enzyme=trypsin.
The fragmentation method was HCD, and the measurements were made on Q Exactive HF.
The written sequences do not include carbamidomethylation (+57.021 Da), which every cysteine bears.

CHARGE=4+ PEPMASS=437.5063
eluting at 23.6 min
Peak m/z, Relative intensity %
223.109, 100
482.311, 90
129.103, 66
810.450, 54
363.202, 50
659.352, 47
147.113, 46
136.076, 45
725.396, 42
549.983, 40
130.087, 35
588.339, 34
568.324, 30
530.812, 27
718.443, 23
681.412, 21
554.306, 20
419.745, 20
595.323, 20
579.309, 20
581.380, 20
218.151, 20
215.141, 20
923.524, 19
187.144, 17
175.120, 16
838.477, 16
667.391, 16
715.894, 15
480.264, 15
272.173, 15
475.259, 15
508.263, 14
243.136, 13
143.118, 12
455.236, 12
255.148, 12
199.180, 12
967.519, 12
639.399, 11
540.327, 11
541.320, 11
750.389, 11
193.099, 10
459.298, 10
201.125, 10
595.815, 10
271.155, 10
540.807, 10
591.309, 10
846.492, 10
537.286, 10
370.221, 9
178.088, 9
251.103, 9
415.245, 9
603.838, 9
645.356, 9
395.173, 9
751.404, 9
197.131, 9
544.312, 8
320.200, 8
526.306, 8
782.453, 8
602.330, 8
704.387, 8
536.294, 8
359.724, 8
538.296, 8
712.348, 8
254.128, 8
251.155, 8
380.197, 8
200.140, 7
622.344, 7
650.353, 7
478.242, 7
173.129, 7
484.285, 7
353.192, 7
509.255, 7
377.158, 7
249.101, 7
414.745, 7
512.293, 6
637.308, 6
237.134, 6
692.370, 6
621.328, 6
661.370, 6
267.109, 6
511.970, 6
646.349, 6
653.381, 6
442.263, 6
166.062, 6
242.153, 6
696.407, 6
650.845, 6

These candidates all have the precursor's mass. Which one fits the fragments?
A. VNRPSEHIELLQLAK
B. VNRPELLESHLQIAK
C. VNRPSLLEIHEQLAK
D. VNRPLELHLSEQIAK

C, i.e. VNRPSLLEIHEQLAK.

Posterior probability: 99%
Annotation: 129.103 is y(1)-H2O+, 130.087 is y(1)-NH3+, 147.113 is y(1)+, 200.140 is y(2)-H2O+, 201.125 is y(2)-NH3+, 218.151 is y(2)+, 353.192 is b(3)-NH3+, 363.202 is y(6)++, 370.221 is b(3)+, 380.197 is int(EIH), 419.745 is y(7)++, 442.263 is y(4)-NH3+, 455.236 is int(NRPS), 459.298 is y(4)+, 475.259 is y(8)-H2O++, 511.970 is y(13)+++, 536.294 is b(5)-H2O+, 537.286 is b(5)-NH3+, 540.807 is y(9)++, 549.983 is y(14)+++, 554.306 is b(5)+, 588.339 is y(5)+, 639.399 is a(6)+, 667.391 is b(6)+, 725.396 is y(6)+, 838.477 is y(7)+, 967.519 is y(8)+